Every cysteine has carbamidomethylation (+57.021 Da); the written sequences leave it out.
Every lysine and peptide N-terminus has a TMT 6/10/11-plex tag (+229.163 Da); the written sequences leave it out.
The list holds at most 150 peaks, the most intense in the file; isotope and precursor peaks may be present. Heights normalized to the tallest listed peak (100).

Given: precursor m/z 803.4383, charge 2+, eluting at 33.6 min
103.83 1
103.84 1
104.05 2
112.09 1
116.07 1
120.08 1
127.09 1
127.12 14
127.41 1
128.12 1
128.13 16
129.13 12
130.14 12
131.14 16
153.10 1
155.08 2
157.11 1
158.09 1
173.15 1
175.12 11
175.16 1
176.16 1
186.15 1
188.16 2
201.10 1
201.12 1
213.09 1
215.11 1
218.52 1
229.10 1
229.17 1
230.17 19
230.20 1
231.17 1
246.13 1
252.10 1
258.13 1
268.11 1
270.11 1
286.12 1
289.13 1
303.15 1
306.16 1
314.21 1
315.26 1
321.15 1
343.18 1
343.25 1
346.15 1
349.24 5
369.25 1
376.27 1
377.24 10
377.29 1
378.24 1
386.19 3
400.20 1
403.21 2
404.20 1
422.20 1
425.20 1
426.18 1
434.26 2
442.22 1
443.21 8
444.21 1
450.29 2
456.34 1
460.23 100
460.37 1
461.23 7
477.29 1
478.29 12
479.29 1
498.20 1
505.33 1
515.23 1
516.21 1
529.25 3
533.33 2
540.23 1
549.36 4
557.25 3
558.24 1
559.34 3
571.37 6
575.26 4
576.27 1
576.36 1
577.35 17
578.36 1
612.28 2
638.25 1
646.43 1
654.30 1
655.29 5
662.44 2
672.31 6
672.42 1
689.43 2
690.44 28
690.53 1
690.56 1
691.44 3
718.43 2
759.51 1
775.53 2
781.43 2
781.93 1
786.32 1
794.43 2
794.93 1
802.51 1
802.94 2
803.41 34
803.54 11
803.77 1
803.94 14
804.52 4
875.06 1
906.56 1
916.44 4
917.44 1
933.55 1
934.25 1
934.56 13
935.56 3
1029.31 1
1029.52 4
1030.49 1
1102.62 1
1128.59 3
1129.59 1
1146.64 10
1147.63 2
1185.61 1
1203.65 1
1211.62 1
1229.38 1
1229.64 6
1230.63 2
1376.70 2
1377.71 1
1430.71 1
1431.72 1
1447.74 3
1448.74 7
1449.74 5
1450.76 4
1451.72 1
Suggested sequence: FTVLLMPN(deam)GPMR, secure, 99%
Modified residues: deamidation on N8
Molecular formula: C70[13C]4H121N16[15N]O18S2
Calculated monoisotopic mass: 1604.8621 Da
Share of listed intensity explained: 72%
Bonds covered: 10 of 11
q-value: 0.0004
From protein: Proliferation-associated protein 2G4 (PA2G4, A0A1D5P7C6)
Protein's organism: Gallus gallus
Observed mass: 1604.862 Da
Residues the ladder does not order: L5-M6
Interpreted peaks: 175.12 y1, 306.16 y2, 403.21 y3, 460.23 y4, 575.26 y5, 672.31 y6, 916.44 y8, 1029.52 y9, 1128.59 y10, 1229.64 y11, 377.24 b1, 478.29 b2, 577.35 b3, 690.44 b4, 934.56 b6, 1146.64 b8, 1203.65 b9, 157.11 y1-H2O, 158.09 y1-NH3, 289.13 y2-NH3, 386.19 y3-NH3, 442.22 y4-H2O, 443.21 y4-NH3, 558.24 y5-NH3, 655.29 y6-NH3, 786.32 y7-NH3, 1211.62 y11-H2O, 559.34 b3-H2O, 672.42 b4-H2O, 349.24 a1, 450.29 a2, 549.36 a3, 662.44 a4, 906.56 a6, 794.43 precursor-H2O^2+, 127.09 int. GP-CO, 155.08 int. GP, 201.10 int. MP-CO, 201.12 int. TV, 213.09 int. PN(deam), 229.10 int. MP, 270.11 int. PN(deam)G, 286.12 int. GPM, 314.21 int. TVL, 498.20 int. PN(deam)GPM, 104.05 imm. M, 112.09 imm. R-NH3, 120.08 imm. F, 230.17 tag ion, 127.12 reporter ion, 128.12 reporter ion, 128.13 reporter ion, 129.13 reporter ion, 130.14 reporter ion, 131.14 reporter ion, 231.17 tag ion isotope, 378.24 b1 isotope, 444.21 y4-NH3 isotope, 461.23 y4 isotope, 479.29 b2 isotope, 576.27 y5 isotope, 578.36 b3 isotope, 691.44 b4 isotope, 794.93 precursor-H2O^2+ isotope, 917.44 y8 isotope, 935.56 b6 isotope, 1230.63 y11 isotope

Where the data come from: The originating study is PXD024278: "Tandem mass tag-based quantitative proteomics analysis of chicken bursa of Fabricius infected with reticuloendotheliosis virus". This one is from Gallus gallus. Conditions of this sample: strain: specific-pathogen-free chicken; material: bursa of Fabricius; fraction: 5. Protein digestion was performed with trypsin. Which instrument and fragmentation? Q Exactive Plus and HCD.